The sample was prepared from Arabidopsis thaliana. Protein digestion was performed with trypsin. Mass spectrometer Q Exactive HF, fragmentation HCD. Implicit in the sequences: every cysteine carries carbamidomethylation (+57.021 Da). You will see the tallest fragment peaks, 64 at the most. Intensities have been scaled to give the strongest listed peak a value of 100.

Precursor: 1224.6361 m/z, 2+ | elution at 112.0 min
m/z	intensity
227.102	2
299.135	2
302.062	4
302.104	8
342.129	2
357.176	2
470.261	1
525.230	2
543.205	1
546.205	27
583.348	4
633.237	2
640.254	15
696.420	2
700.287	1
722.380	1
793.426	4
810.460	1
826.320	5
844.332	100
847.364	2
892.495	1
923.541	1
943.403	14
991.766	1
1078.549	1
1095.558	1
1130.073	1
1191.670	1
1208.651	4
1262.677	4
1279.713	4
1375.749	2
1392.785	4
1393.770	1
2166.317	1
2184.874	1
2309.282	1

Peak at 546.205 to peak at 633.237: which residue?
A gap of 87.032 fits serine (S), residue mass 87.032.

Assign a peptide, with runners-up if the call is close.
LDQILLNGNNIAILVPGGSPEDGE - very strong, 99%

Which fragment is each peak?
546.205: y5 | 633.237: y6 | 844.332: y9 | 943.403: y10 | 357.176: b3 | 470.261: b4 | 583.348: b5 | 696.420: b6 | 810.460: b7 | 1208.651: b11 | 1279.713: b12 | 1392.785: b13 | 302.104: y3-H2O | 826.320: y9-H2O | 1078.549: b10-NH3 | 1262.677: b12-NH3 | 1375.749: b13-NH3 | 227.102: int PE | 299.135: int PGGS | 342.129: int PED | 525.230: int PGGSPE

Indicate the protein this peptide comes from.
Sm-like protein LSM5 (LSM5, Q9FKB0), residues 65 to 88.

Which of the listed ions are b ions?
b3, b4, b5, b6, b7, b11, b12 and b13.

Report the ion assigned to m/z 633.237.
Peak m/z 633.237 -> y6: the last 6 residues (SPEDGE), charge 1+.